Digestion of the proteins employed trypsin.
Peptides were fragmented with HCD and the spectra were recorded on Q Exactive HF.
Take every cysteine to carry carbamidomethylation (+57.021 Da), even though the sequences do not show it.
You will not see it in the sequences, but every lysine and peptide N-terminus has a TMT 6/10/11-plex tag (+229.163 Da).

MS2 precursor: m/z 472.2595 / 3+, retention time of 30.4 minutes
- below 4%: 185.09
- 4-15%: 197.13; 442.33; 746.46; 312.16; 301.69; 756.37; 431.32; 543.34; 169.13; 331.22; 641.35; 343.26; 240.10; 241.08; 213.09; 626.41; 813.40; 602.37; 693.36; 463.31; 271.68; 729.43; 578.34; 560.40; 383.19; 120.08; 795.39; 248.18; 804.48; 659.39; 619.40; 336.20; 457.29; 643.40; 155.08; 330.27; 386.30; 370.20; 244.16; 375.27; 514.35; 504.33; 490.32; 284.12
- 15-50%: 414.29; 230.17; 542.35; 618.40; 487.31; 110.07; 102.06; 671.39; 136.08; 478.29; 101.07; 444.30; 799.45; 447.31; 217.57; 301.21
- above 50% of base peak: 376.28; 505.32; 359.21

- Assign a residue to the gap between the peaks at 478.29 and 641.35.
  The residue mass of tyrosine (Y) is 163.06, which matches the gap of 163.06.

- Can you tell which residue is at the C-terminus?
  K = lysine.

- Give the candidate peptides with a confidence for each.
  TFYDGPEK
Estimated confidence: near certain

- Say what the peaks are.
  y1 +K	376.28
y2 +E	505.32
y3 +P	602.37
y3(2+)	301.69
y4 +G	659.39
b1 +T	331.22
b2 +F	478.29
b3 +Y	641.35
b4 +D	756.37
b5 +G	813.40
y2-H2O	487.31
y2-H2O(2+)	244.16
b5-H2O	795.39
int. GPE	284.12
immonium E	102.06
immonium F	120.08
immonium Y	136.08
cleaved tag	230.17